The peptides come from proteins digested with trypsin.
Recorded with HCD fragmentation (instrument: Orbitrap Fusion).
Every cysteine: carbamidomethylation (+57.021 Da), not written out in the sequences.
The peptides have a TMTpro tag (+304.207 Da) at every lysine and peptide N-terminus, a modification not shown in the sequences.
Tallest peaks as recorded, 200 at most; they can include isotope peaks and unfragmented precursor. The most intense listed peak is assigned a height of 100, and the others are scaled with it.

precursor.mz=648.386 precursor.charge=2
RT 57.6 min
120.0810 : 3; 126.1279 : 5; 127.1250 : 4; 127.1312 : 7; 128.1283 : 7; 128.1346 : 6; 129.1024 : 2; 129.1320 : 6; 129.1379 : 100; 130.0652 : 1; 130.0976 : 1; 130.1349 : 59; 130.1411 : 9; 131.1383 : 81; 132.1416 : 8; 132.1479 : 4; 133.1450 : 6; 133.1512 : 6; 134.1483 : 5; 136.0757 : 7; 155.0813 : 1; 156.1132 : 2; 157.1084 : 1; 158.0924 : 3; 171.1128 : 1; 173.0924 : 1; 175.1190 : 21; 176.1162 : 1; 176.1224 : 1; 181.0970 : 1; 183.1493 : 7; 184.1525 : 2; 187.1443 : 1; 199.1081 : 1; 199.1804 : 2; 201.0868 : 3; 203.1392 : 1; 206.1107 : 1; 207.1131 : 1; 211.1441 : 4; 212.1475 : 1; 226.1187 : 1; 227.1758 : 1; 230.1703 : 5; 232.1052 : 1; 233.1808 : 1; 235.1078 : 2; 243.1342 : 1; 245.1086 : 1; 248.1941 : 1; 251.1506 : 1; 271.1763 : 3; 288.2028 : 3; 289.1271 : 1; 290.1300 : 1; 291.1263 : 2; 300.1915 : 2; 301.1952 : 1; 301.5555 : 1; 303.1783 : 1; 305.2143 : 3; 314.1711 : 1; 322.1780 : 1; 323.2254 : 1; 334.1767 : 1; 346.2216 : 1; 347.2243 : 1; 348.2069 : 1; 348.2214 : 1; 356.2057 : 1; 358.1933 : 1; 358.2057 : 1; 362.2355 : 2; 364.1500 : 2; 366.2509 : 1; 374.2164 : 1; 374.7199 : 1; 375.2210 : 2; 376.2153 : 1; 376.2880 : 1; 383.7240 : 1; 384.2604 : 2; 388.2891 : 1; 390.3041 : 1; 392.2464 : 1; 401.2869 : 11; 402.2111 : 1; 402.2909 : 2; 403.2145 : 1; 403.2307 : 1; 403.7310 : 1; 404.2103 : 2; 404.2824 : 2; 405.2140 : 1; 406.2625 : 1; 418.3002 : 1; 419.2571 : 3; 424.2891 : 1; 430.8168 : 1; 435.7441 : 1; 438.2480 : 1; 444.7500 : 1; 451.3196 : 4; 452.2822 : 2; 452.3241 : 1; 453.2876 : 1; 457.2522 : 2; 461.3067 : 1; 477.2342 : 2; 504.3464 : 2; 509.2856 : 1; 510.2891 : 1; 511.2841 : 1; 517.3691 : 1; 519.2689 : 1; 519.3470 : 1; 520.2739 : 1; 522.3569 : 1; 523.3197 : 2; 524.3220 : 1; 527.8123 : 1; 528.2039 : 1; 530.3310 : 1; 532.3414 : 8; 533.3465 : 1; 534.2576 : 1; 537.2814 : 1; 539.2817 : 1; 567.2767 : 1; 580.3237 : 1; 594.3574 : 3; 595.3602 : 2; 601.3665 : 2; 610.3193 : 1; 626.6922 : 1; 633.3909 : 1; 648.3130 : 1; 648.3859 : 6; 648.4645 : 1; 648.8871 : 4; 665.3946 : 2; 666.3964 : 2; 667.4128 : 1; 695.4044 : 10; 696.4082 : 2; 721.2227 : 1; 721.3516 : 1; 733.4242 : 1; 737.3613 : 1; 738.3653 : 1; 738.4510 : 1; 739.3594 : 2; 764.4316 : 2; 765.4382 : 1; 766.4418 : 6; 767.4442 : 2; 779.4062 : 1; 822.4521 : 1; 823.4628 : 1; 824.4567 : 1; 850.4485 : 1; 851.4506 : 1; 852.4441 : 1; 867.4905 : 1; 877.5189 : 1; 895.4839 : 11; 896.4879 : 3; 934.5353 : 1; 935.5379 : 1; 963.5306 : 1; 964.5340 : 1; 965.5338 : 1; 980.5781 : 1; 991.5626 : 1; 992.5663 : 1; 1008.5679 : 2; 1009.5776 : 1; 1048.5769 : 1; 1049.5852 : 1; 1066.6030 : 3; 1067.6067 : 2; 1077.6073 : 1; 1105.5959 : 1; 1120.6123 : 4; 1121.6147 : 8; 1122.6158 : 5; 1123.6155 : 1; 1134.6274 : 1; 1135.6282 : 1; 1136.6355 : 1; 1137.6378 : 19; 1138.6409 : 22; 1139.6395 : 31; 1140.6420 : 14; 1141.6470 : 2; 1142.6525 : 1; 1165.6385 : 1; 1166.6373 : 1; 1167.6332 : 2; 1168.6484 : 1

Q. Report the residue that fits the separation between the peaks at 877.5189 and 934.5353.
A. The observed gap, 57.0164, agrees with the residue mass of glycine (G), 57.0215.

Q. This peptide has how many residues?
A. Peptide length = 9 residues.

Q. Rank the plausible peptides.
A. GGLYAELIR
ID confidence: very strong, 99%

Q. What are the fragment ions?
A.
y1	175.1190
y2	288.2028
y3	401.2869
y4	530.3310
y5	601.3665
y6	764.4316
y7	877.5189
y8	934.5353
b1	362.2355
b2	419.2571
b3	532.3414
b4	695.4044
b5	766.4418
b6	895.4839
b7	1008.5679
y1-18	157.1084
y1-17	158.0924
y2-17	271.1763
y3-17	384.2604
a3	504.3464
a4	667.4128
a5	738.4510
a6	867.4905
a7	980.5781
precursor(2+)	648.3859
int. AEL	314.1711
int. GLY	334.1767
int. YAE	364.1500
int. GLYA	405.2140
int. LYAE	477.2342
immonium Y	136.0757
whole tag	305.2143
reporter ion	126.1279
reporter ion	127.1250
reporter ion	127.1312
reporter ion	128.1283
reporter ion	128.1346
reporter ion	129.1320
reporter ion	129.1379
reporter ion	130.1349
reporter ion	130.1411
reporter ion	131.1383
reporter ion	132.1416
reporter ion	132.1479
reporter ion	133.1450
reporter ion	133.1512
reporter ion	134.1483
y1 13C	176.1224
y3 13C	402.2909
b3 13C	533.3465
precursor(2+) 13C	648.8871
b4 13C	696.4082
y6 13C	765.4382
b5 13C	767.4442
b6 13C	896.4879
y8 13C	935.5379
b7 13C	1009.5776

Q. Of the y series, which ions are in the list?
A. y1, y2, y3, y4, y5, y6, y7 and y8.

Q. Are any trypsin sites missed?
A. The peptide contains none.

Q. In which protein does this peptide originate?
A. Mitochondrial potassium channel ATP-binding subunit (Abcb8, Q5RKI8), residues 682 to 690.